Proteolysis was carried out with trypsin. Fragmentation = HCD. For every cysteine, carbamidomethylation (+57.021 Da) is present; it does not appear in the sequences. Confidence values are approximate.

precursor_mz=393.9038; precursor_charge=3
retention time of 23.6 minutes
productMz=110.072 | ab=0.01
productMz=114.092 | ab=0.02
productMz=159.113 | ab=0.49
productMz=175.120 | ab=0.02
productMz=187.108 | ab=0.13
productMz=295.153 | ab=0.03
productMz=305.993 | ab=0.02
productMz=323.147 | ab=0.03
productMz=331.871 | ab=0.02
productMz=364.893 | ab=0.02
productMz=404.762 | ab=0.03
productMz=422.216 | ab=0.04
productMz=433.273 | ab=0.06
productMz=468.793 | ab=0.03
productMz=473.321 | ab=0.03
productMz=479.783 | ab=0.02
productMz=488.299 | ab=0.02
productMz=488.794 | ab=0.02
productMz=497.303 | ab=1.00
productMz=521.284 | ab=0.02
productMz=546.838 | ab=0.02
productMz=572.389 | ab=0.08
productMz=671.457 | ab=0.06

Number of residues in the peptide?
12 residues.

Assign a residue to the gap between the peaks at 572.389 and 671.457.
Between the peaks lies a gap of 99.068, matching valine (V), for which the residue mass is 99.068.

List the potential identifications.
SVGAGHVVAKVR
Match probability: 99%

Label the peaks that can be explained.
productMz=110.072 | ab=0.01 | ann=H immonium
productMz=114.092 | ab=0.02 | ann=n/a
productMz=159.113 | ab=0.49 | ann=a2
productMz=175.120 | ab=0.02 | ann=y1
productMz=187.108 | ab=0.13 | ann=b2
productMz=295.153 | ab=0.03 | ann=n/a
productMz=305.993 | ab=0.02 | ann=n/a
productMz=323.147 | ab=0.03 | ann=int GAGH
productMz=331.871 | ab=0.02 | ann=y10^3
productMz=364.893 | ab=0.02 | ann=y11^3
productMz=404.762 | ab=0.03 | ann=y7^2
productMz=422.216 | ab=0.04 | ann=n/a
productMz=433.273 | ab=0.06 | ann=y8^2
productMz=468.793 | ab=0.03 | ann=y9^2
productMz=473.321 | ab=0.03 | ann=y4
productMz=479.783 | ab=0.02 | ann=n/a
productMz=488.299 | ab=0.02 | ann=n/a
productMz=488.794 | ab=0.02 | ann=y10-NH3^2
productMz=497.303 | ab=1.00 | ann=y10^2
productMz=521.284 | ab=0.02 | ann=n/a
productMz=546.838 | ab=0.02 | ann=y11^2
productMz=572.389 | ab=0.08 | ann=y5
productMz=671.457 | ab=0.06 | ann=y6